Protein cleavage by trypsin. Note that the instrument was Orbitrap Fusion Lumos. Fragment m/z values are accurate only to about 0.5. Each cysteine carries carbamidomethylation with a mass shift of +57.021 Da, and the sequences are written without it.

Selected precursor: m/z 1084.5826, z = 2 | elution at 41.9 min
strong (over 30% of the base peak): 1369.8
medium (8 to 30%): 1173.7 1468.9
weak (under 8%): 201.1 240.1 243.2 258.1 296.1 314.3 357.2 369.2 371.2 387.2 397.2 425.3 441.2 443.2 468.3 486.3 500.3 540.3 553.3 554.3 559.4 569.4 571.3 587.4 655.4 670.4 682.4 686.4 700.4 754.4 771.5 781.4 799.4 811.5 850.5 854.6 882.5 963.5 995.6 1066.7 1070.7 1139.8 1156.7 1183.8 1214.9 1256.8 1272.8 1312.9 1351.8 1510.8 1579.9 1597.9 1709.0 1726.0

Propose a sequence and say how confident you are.
EALEQEVPVPIIYQALAER [99%]

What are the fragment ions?
1369.8 y12
1173.7 y10
1468.9 y13
1597.9 y14
700.4 b6
1726.0 y15
682.4 b6-18
571.3 b5
850.5 y7
1272.8 y11
963.5 y8
799.4 b7
1351.8 y12-18
559.4 y5

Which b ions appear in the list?
b5, b6 and b7.

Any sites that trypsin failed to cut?
None present.